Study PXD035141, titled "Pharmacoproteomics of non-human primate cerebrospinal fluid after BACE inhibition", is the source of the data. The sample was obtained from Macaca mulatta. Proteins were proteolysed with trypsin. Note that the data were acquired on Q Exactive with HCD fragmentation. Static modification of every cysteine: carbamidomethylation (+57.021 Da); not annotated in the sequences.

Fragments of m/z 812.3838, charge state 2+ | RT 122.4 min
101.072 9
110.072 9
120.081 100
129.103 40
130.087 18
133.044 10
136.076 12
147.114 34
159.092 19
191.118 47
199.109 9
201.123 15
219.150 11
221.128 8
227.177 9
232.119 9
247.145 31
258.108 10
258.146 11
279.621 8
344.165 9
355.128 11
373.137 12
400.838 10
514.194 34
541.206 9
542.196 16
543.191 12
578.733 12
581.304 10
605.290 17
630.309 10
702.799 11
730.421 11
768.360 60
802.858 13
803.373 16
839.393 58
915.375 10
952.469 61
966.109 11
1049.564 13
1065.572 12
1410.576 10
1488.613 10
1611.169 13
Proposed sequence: QEDWILAYSQDQK (99%)
Formula: C72H106N18O25
Calculated monoisotopic mass: 1622.7577 Da
Error: -2.8 ppm
Intensity explained: 49%
Cleavages seen: 8 of 12
Neutral mass: 1622.753 Da
Order taken from the database: Q1-E2, S9-Q12
What each peak is:
ion	m/z
y8+	952.469
y6+	768.360
y7+	839.393
y1-H2O+	129.103
y1+	147.114
immonium W	159.092
y1-NH3+	130.087
y5+	605.290
b4-NH3+	542.196
parent-H2O++	803.373
y9+	1065.572
immonium Y	136.076
b3+	373.137
y2-NH3+	258.146
b3-H2O+	355.128
b2+	258.108
b4-H2O+	541.206
a1+	101.072
IL internal	227.177